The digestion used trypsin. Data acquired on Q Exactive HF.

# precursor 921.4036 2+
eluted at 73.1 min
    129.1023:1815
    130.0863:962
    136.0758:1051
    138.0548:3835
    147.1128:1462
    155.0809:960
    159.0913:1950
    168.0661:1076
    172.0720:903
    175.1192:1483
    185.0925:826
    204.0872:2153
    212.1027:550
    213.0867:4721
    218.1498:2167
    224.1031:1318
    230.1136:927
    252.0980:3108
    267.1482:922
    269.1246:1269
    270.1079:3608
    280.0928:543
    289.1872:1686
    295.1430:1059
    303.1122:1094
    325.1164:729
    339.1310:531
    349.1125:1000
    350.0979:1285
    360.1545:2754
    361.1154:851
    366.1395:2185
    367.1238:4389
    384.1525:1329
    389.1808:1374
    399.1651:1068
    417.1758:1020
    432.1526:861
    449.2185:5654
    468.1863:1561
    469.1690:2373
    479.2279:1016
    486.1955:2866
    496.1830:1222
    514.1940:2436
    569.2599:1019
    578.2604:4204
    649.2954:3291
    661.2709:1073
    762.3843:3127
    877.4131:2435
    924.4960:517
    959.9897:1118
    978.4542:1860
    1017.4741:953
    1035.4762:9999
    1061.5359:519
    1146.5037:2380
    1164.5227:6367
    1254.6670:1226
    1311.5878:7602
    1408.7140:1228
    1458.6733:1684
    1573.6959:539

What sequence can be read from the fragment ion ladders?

Precursor: m/z 921.4036; charge: 2+; neutral mass: 1840.793 Da.

y series, C-terminal end first, starting from the mass of water plus a proton (19.018):
y1 147.1128: +128.0950 = K
y2 218.1498: +71.0370 = A
y3 289.1872: +71.0374 = A
y4 449.2185: +160.0313 = C(+57.02)
y5 578.2604: +129.0419 = E
y6 649.2954: +71.0350 = A
y7 762.3843: +113.0889 = L/I
y8 877.4131: +115.0288 = D
y9 978.4542: +101.0411 = T
y10 1035.4762: +57.0220 = G
y11 1164.5227: +129.0465 = E
y12 1311.5878: +147.0651 = F
y13 1458.6733: +147.0855 = F
y14 1573.6959: +115.0226 = D
Mass difference, last y ion to MH+: 268.10 = a mass that would fit H + M

Series: b; read from: N-terminus; start: a proton (1.007):
b2 172.0720: +171.0647 = a mass that would fit G + N
b3 269.1246: +97.0526 = P
b4 384.1525: +115.0279 = D

So far the sequence reads <171.0647>PDFFEGTDLAEC(+57.02)AAK, with masses in place of the unread parts. L = Leu or Ile.

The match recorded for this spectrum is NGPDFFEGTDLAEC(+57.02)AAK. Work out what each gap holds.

- NG: calculated 171.064, observed 171.0647
Whole peptide: calculated 1840.794 Da, measured 1840.793.

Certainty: 99%
Annotation: 129.10 [y1-H2O] | 130.09 [y1-NH3] | 147.11 [y1] | 155.08 [internal GP] | 172.07 [b2] | 185.09 [internal PD-CO] | 213.09 [internal PD] | 218.15 [y2] | 252.10 [b3-NH3] | 267.15 [internal FF-CO] | 269.12 [b3] | 270.11 [internal GPD] | 289.19 [y3] | 295.14 [internal FF] | 303.11 [internal C(+57.02)AA] | 360.15 [internal PDF] | 361.12 [internal AEC(+57.02)] | 366.14 [b4-H2O] | 367.12 [b4-NH3] | 384.15 [b4] | 417.18 [internal GPDF] | 432.15 [internal AEC(+57.02)A] | 449.22 [y4] | 514.19 [b5-NH3] | 578.26 [y5] | 649.30 [y6] | 762.38 [y7] | 877.41 [y8] | 978.45 [y9] | 1017.47 [y10-H2O] | 1035.48 [y10] | 1146.50 [y11-H2O] | 1164.52 [y11] | 1311.59 [y12] | 1458.67 [y13] | 1573.70 [y14]